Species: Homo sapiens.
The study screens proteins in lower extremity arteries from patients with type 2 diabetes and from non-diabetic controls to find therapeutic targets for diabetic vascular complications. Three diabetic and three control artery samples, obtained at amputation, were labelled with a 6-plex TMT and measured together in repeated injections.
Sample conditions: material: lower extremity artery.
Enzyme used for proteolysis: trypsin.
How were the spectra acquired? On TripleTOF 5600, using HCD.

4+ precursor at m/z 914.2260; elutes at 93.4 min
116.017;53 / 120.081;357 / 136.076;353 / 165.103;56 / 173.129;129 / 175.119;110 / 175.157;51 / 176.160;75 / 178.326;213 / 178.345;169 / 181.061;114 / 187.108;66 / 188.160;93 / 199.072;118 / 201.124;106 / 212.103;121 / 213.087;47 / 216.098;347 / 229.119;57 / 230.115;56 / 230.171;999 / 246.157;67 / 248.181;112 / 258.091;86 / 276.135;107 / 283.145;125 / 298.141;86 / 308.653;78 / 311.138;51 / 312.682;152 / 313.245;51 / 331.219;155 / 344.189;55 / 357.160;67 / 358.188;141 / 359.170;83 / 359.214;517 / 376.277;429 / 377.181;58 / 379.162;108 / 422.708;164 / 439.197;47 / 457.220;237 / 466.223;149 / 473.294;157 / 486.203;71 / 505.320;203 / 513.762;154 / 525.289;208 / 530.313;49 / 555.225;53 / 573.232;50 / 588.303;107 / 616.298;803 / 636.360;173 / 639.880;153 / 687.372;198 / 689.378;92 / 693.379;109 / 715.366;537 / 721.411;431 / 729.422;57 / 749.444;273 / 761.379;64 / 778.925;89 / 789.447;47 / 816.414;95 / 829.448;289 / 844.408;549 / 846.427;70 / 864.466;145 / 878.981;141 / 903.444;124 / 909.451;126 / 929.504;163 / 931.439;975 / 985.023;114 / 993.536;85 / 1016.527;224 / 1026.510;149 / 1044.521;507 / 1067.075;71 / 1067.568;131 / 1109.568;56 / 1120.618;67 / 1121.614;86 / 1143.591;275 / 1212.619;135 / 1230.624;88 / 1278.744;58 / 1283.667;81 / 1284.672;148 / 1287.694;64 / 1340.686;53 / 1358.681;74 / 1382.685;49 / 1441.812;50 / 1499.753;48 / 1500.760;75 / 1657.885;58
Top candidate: (tmt)-EPC(cam)VESLVSQYFQTVTDYGK(tmt)DLMEK(tmt)
Assignment confidence: near certain
Calculated monoisotopic mass: 3652.8613 Da; Bonds covered: 22 of 24; Organism: Homo sapiens; Observed mass: 3652.875 Da; Residues whose order the peaks leave open: P2-C3, G19-K20
What each peak is: tag ion = 230.171 | b_6+ = 931.439 | b_3+ = 616.298 | b_5+ = 844.408 | b_4+ = 715.366 | b_1+ = 359.214 | b_7+ = 1044.521 | y_8++ = 721.411 | y_1+ = 376.277 | F immonium = 120.081 | Y immonium = 136.076 | SQ internal = 216.098 | y_10++ = 829.448 | b_8+ = 1143.591 | y_4+ = 749.444 | a_7+ = 1016.527 | y_2+ = 505.320 | a_4+ = 687.372 | y_3+ = 636.360 | y_12++ = 929.504 | K(tmt)D internal = 473.294 | a_1+ = 331.219 | y_7++ = 639.880 | b_7-H2O+ = 1026.510 | y_5+ = 864.466 | y_11++ = 878.981 | y_16++ = 1212.619 | y_14++ isotope = 1067.568 | SL-CO internal = 173.129 | YF-CO internal = 283.145 | a_6+ = 903.444 | QT-H2O internal = 212.103 | y_13-NH3++ = 985.023 | DYGK(tmt) internal = 693.379 | SQY internal = 379.162 | a_3+ = 588.303 | FQ internal = 276.135 | SL internal = 201.124 | a_5+ = 816.414 | y_9++ = 778.925 | b_9+ = 1230.624 | PC(cam) internal = 258.091 | y_13++ = 993.536 | FQT-H2O internal = 359.170 | b_22-H2O++ = 1500.760 | b_10+ = 1358.681 | PC(cam)VE internal = 486.203 | y_14++ = 1067.075 | PC(cam)V internal = 357.160 | VS internal = 187.108 | y_7+ = 1278.744 | y_10+ = 1657.885 | FQT internal = 377.181 | VE internal = 229.119 | QT internal = 230.115 | b_10-H2O+ = 1340.686 | YF internal = 311.138 | y_8+ = 1441.812 | PC(cam)VES internal = 573.232 | GK(tmt)D internal = 530.313 | QYF internal = 439.197